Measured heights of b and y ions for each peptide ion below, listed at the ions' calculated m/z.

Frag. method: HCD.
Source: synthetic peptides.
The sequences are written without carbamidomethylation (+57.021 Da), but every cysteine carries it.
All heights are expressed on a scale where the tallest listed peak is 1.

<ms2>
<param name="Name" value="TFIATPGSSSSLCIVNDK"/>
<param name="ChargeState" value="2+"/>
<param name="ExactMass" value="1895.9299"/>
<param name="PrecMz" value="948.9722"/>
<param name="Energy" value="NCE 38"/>
<mz_array>147.113 249.123 262.140 362.207 376.183 433.245 475.251 588.335 682.330 748.366 862.430 948.482 1035.514 1036.495 1122.546 1209.578 1266.599 1363.652</mz_array>
<intensity_array>0.057 1.000 0.121 0.308 0.228 0.060 0.211 0.115 0.061 0.195 0.017 0.395 0.058 0.038 0.043 0.055 0.083 0.249</intensity_array>
<assignment>"y1" "b2" "y2" "b3" "y3" "b4" "y4" "y5" "y13^2+" "y6" "b9" "y8" "y9" "b11" "y10" "y11" "y12" "y13"</assignment>
</ms2>

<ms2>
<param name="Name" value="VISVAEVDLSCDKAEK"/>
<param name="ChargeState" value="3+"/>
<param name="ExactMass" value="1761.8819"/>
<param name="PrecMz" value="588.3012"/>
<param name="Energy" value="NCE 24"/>
<mz_array>213.160 300.192 347.193 475.287 533.248 582.782 590.314 647.303 682.822 732.356 750.345 775.872 808.895 832.414 837.377 926.519 950.461 1065.488 1164.557 1293.599</mz_array>
<intensity_array>0.171 0.021 0.008 0.008 0.006 0.027 0.007 0.033 0.150 0.067 0.010 1.000 0.006 0.070 0.024 0.006 0.016 0.030 0.016 0.005</intensity_array>
<assignment>"b2" "b3" "y3" "y4" "y9^2+" "y10^2+" "y5" "y11^2+" "y12^2+" "y13^2+" "y6" "y14^2+" "b15^2+" "y15^2+" "y7" "b9" "y8" "y9" "y10" "y11"</assignment>
</ms2>

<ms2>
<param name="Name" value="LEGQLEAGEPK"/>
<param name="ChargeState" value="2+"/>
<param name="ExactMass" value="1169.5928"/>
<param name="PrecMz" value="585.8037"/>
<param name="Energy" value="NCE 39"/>
<mz_array>147.113 243.134 244.166 300.155 372.200 373.208 428.214 430.230 501.267 541.298 630.309 743.393 871.452 928.473 1057.516</mz_array>
<intensity_array>0.106 0.537 1.000 0.082 0.014 0.026 0.089 0.168 0.322 0.057 0.230 0.222 0.022 0.272 0.079</intensity_array>
<assignment>"y1" "b2" "y2" "b3" "y7^2+" "y3" "b4" "y4" "y5" "b5" "y6" "y7" "y8" "y9" "y10"</assignment>
</ms2>

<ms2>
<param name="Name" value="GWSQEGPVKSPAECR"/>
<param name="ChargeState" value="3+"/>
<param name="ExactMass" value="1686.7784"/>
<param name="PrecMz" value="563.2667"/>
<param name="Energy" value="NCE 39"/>
<mz_array>175.119 244.108 316.645 331.140 335.150 424.208 464.192 522.269 535.229 550.779 632.282 679.330 719.314 722.846 847.409 946.477 1043.530 1100.552 1229.594</mz_array>
<intensity_array>0.112 0.408 0.107 0.013 0.379 0.064 0.073 0.056 0.151 0.168 0.871 0.015 1.000 0.189 0.549 0.120 0.198 0.213 0.105</intensity_array>
<assignment>"y1" "b2" "y5^2+" "b3" "y2" "y7^2+" "y3" "y9^2+" "y4" "y10^2+" "y5" "y12^2+" "y6" "y13^2+" "y7" "y8" "y9" "y10" "y11"</assignment>
</ms2>

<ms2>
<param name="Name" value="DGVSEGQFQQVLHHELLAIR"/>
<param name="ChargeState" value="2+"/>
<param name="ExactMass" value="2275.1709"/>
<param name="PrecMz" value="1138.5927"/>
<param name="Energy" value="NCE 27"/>
<mz_array>175.119 288.203 359.240 585.408 673.279 714.451 802.457 851.510 894.997 959.518 988.569 1003.034 1081.079 1101.653 1200.721 1328.780 1425.676 1456.838 1562.735 1603.907</mz_array>
<intensity_array>0.348 0.093 0.189 0.143 0.116 0.266 0.113 0.798 0.447 0.162 0.444 0.399 1.000 0.426 0.195 0.128 0.204 0.117 0.105 0.134</intensity_array>
<assignment>"y1" "y2" "y3" "y5" "b7" "y6" "y13^2+" "y7" "y15^2+" "y16^2+" "y8" "y17^2+" "y19^2+" "y9" "y10" "y11" "b13" "y12" "b14" "y13"</assignment>
</ms2>

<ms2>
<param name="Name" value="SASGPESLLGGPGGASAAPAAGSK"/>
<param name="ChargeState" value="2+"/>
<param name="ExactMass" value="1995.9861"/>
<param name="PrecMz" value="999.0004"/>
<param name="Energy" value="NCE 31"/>
<mz_array>147.113 159.076 234.145 246.108 291.166 303.130 362.203 433.241 521.270 529.225 530.293 601.330 616.257 672.367 729.341 759.400 830.437 842.425 847.939 876.450 887.458 899.447 919.966 944.480 956.468 1041.532 1098.554 1155.575 1167.564 1238.601 1268.659 1381.743 1467.707 1468.775</mz_array>
<intensity_array>0.024 0.018 0.032 0.008 0.162 0.011 0.123 0.038 0.012 0.040 1.000 0.230 0.044 0.077 0.075 0.124 0.052 0.050 0.034 0.020 0.063 0.023 0.009 0.039 0.030 0.329 0.252 0.591 0.010 0.016 0.276 0.070 0.017 0.065</intensity_array>
<assignment>"y1" "b2" "y2" "b3" "y3" "b4" "y4" "y5" "y13^2+" "b6" "y6" "y7" "b7" "y8" "b8" "y9" "y10" "b9" "y20^2+" "y21^2+" "y11" "b10" "y22^2+" "y12" "b11" "y13" "y14" "y15" "b14" "b15" "y16" "y17" "b18" "y18"</assignment>
</ms2>

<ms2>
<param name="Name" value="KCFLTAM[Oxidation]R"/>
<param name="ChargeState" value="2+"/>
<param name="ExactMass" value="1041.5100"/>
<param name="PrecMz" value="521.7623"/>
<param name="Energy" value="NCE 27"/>
<mz_array>175.119 289.133 393.191 436.201 457.715 494.239 549.285 607.323 650.333 721.370 754.392 868.406 914.422</mz_array>
<intensity_array>0.062 0.214 0.074 0.058 0.138 0.222 0.051 0.260 0.016 0.018 0.719 0.013 1.000</intensity_array>
<assignment>"y1" "b2" "y3" "b3" "y7^2+" "y4" "b4" "y5" "b5" "b6" "y6" "b7" "y7"</assignment>
</ms2>

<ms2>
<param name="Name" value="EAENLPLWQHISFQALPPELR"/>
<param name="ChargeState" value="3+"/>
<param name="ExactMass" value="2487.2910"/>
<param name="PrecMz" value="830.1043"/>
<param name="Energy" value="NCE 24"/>
<mz_array>175.119 201.087 288.203 306.179 330.130 362.721 444.173 462.269 514.298 557.257 609.799 611.351 654.309 704.391 709.857 724.435 767.393 768.420 783.391 795.472 847.420 861.460 882.939 918.002 923.531 939.481 953.473 966.528 1023.070 1070.599 1080.092 1144.613 1157.631 1218.590 1270.715 1331.674 1407.774 1418.706 1535.833 1565.775 1877.954</mz_array>
<intensity_array>0.020 0.044 0.031 0.094 0.029 0.006 0.061 0.005 0.025 0.202 0.005 0.680 0.007 0.029 0.013 0.086 0.012 0.036 0.019 0.098 0.021 0.062 0.071 0.029 0.043 0.036 0.015 1.000 0.069 0.030 0.065 0.036 0.066 0.008 0.020 0.007 0.017 0.007 0.006 0.007 0.009</intensity_array>
<assignment>"y1" "b2" "y2" "y5^2+" "b3" "y6^2+" "b4" "y8^2+" "y4" "b5" "b10^2+" "y5" "b6" "y12^2+" "b12^2+" "y6" "b7" "y13^2+" "b13^2+" "y7" "b14^2+" "y14^2+" "b15^2+" "y15^2+" "y8" "b16^2+" "b8" "y16^2+" "y17^2+" "y9" "y18^2+" "y19^2+" "y10" "b10" "y11" "b11" "y12" "b12" "y13" "b13" "b16"</assignment>
</ms2>

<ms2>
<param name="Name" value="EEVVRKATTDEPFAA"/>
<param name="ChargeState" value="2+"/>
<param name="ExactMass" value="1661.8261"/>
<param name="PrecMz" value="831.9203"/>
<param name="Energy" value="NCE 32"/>
<mz_array>161.092 259.092 308.160 358.161 405.213 565.296 613.330 629.817 678.344 741.425 751.878 787.396 812.462 1129.585 1258.627</mz_array>
<intensity_array>0.091 0.344 0.104 0.219 0.707 0.601 0.110 0.256 0.565 0.108 0.285 0.291 0.199 0.666 1.000</intensity_array>
<assignment>"y2" "b2" "y3" "b3" "y4" "b10^2+" "b5" "b11^2+" "b12^2+" "b6" "b13^2+" "b14^2+" "b7" "b10" "b11"</assignment>
</ms2>

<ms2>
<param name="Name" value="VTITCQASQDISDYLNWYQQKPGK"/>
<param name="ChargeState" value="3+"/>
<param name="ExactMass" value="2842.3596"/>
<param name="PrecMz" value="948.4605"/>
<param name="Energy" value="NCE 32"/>
<mz_array>147.113 201.123 204.134 301.187 314.207 415.255 424.735 429.282 517.775 557.341 574.796 575.286 685.399 703.344 712.870 770.383 774.381 813.899 848.462 870.441 927.955 991.984 1034.542 1035.500 1071.019 1104.499 1135.048 1148.585 1215.063 1217.583 1261.669 1265.587 1322.129 1424.732 1539.759 1626.791 1739.875 1854.902</mz_array>
<intensity_array>0.067 0.362 0.095 1.000 0.034 0.134 0.019 0.250 0.030 0.110 0.043 0.038 0.143 0.031 0.039 0.018 0.048 0.053 0.328 0.031 0.058 0.031 0.169 0.253 0.126 0.066 0.064 0.281 0.073 0.025 0.125 0.130 0.038 0.085 0.054 0.167 0.026 0.034</intensity_array>
<assignment>"y1" "b2" "y2" "y3" "b3" "b4" "y7^2+" "y4" "y8^2+" "y5" "y9^2+" "b5" "y6" "b6" "y11^2+" "y12^2+" "b7" "y13^2+" "y7" "y14^2+" "y15^2+" "y16^2+" "y8" "y17^2+" "y18^2+" "b10" "y19^2+" "y9" "y20^2+" "b11" "y10" "y21^2+" "y22^2+" "y11" "y12" "y13" "y14" "y15"</assignment>
</ms2>